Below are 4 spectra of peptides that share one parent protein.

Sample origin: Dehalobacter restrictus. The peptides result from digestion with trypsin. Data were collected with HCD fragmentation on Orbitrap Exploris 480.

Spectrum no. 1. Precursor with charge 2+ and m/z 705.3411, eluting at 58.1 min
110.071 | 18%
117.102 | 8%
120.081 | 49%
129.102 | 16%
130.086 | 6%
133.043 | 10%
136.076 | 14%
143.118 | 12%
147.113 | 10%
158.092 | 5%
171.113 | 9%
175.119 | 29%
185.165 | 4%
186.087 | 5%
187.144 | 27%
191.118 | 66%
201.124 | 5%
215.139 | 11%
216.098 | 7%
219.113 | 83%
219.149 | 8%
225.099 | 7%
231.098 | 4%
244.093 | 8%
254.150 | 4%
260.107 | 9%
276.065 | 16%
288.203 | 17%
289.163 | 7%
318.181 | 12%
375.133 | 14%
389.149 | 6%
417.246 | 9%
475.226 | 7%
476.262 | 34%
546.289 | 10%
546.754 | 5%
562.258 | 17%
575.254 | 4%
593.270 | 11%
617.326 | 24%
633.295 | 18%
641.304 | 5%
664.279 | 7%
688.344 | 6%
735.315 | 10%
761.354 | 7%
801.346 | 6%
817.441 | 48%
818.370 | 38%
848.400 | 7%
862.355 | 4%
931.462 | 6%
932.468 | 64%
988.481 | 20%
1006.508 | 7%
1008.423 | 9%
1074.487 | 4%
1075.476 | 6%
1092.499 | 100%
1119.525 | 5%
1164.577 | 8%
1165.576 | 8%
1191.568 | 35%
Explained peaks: 1092.499: y9 | 219.113: b2 | 191.118: a2 | 932.468: y8 | 120.081: immonium F | 817.441: y7 | 1191.568: y10 | 175.119: y1 | 617.326: y5 | 288.203: y2 | 276.065: internal-C[+57.0215]D | 375.133: internal-VC[+57.0215]D | 318.181: b3 | 133.043: immonium C(cam) | 546.289: y4 | 260.107: internal-VC[+57.0215] | 417.246: y3 | 1075.476: y9-NH3 | 389.149: internal-C[+57.0215]DL | 201.124: internal-LS | 546.754: y9²⁺ | 158.092: y1-NH3 | 1074.487: y9-H2O
Best hit: AFVC[+57.0215]DLSAEEIR
Conf.: 99%

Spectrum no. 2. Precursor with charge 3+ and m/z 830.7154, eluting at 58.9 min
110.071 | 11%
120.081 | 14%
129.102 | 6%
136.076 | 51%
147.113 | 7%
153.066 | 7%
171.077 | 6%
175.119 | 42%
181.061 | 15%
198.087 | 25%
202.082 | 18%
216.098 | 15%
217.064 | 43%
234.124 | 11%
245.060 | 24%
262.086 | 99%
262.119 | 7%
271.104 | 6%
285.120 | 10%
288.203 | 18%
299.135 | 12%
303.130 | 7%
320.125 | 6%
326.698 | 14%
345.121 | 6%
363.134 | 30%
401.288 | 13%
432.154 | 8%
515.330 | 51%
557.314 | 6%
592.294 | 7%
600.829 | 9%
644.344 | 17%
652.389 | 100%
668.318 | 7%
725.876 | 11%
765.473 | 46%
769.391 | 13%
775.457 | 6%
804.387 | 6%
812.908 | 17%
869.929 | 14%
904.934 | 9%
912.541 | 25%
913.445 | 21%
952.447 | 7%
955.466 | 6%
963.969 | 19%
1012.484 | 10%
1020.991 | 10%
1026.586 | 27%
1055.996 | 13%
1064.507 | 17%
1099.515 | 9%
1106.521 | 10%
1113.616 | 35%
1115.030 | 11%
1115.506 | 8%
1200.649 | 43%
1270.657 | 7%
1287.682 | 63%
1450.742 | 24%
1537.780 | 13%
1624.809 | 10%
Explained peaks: 652.389: y5 | 262.086: b2 | 1287.682: y11 | 136.076: immonium Y | 515.330: y4 | 765.473: y6 | 1200.649: y10 | 175.119: y1 | 1113.616: y9 | 363.134: b3 | 1026.586: y8 | 198.087: b2-CH4SO | 912.541: y7 | 1450.742: y12 | 245.060: b2-NH3 | 913.445: y16²⁺ | 963.969: y17²⁺ | 202.082: internal-SN | 288.203: y2 | 812.908: y14²⁺ | 1064.507: y19²⁺ | 644.344: y11²⁺ | 216.098: internal-NT | 120.081: immonium F | 869.929: y15²⁺ | 326.698: y5²⁺ | 1537.780: y13 | 769.391: y13²⁺ | 1055.996: y19-NH3²⁺ | 401.288: y3 | 299.135: b3-CH4SO | 110.071: immonium H | 234.124: internal-NF-CO | 725.876: y12²⁺ | 1115.030: y20²⁺ | 1012.484: y18-NH3²⁺ | 1624.809: y14 | 1020.991: y18²⁺ | 1106.521: y20-NH3²⁺ | 285.120: internal-NTS-H2O | 600.829: y10²⁺ | 904.934: y16-NH3²⁺ | 432.154: b4-H2O | 303.130: internal-NTS | 262.119: internal-NF | 1270.657: y11-NH3 | 557.314: y9²⁺ | 345.121: b3-H2O
Best hit: M[+15.9949]NTSNTSNSSYSSSNFIHNIIR
Conf.: 99%

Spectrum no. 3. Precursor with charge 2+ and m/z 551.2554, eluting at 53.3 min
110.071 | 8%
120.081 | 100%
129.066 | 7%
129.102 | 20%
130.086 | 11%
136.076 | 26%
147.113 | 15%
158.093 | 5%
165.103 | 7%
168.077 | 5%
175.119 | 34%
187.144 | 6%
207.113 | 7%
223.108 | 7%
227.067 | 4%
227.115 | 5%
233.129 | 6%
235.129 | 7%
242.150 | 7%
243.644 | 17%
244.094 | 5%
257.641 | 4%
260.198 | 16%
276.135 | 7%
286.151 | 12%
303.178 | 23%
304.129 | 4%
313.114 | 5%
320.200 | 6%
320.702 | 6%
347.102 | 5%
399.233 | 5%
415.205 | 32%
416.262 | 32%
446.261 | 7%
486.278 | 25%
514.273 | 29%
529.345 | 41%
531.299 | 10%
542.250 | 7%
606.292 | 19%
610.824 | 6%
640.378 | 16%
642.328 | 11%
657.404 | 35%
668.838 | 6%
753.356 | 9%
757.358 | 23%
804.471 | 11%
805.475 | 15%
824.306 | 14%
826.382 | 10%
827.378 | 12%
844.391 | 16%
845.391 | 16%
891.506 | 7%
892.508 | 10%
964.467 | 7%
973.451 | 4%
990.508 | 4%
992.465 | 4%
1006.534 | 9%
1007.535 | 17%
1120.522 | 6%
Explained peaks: 120.081: immonium F | 136.076: immonium Y | 129.102: y1-H2O | 606.292: y5 | 260.198: y2 | 147.113: y1 | 824.306: b7-H2O | 130.086: y1-NH3 | 753.356: y6 | 446.261: y4 | 542.250: prec-H2O²⁺ | 168.077: b2-H2O | 347.102: internal-C[+57.0215]AD | 158.093: a2 | 973.451: y8
Best hit: QGYFC[+57.0215]ADLK
Conf.: 99%
Probable co-eluting peptide: SRGNVQDSFQLIQR (3+), giving 175.119: y1 | 303.178: y2 | 415.205: b4 | 416.262: y3 | 514.273: b5 | 529.345: y4 | 642.328: b6 | 657.404: y5 | 757.358: b7 | 804.471: y6 | 844.391: b8 | 891.506: y7 | 1006.534: y8

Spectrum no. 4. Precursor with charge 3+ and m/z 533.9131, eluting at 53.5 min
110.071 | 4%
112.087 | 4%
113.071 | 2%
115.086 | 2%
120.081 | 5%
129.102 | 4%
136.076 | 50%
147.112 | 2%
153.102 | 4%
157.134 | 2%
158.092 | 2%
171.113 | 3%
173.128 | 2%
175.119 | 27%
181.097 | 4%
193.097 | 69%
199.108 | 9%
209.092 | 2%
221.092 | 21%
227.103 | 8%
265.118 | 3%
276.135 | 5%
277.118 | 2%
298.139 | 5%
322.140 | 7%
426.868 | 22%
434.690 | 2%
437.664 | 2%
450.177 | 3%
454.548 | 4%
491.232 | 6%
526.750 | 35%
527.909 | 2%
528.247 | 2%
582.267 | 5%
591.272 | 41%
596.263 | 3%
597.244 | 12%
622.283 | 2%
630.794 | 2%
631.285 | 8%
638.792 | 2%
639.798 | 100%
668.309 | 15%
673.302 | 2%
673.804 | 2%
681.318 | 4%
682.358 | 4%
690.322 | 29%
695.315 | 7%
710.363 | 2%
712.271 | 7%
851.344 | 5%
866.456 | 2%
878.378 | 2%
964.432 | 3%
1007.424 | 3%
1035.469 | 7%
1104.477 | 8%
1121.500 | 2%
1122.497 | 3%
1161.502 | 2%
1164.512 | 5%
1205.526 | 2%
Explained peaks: 639.798: y10²⁺ | 193.097: a2 | 136.076: immonium Y | 591.272: y9²⁺ | 526.750: y8²⁺ | 690.322: y11²⁺ | 175.119: y1 | 426.868: y10³⁺ | 221.092: b2 | 597.244: y4 | 199.108: internal-TP | 227.103: internal-PE | 631.285: y10-NH3²⁺ | 712.271: y5 | 322.140: b3 | 1035.469: y8-NH3 | 491.232: y7²⁺ | 582.267: y9-H2O²⁺ | 298.139: internal-PEA | 851.344: y6-NH3 | 120.081: immonium F | 1164.512: y9-NH3 | 181.097: internal-TP-H2O | 112.087: immonium R-NH3 | 681.318: y11-H2O²⁺ | 964.432: y7-NH3 | 450.177: y3 | 171.113: internal-TP-CO | 265.118: internal-YT | 528.247: prec-H2O³⁺+i | 630.794: y10-H2O²⁺ | 158.092: y1-NH3 | 434.690: y6²⁺ | 527.909: prec-H2O³⁺ | 209.092: internal-PE-H2O
Best hit: GYTPEAIRDFC[+57.0215]DR
Conf.: 99%

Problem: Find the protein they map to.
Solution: Glutamine--tRNA ligase (glnS, A0A857DLR3).

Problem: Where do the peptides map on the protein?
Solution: MNTSNTSNSSYSSSNFIHNIIR (1-22), AFVCDLSAEEIR (126-137), GYTPEAIRDFCDR (307-319), QGYFCADLK (535-543).

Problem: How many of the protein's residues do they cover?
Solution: The peptides cover 56 of the 567 residues, i.e. 10%.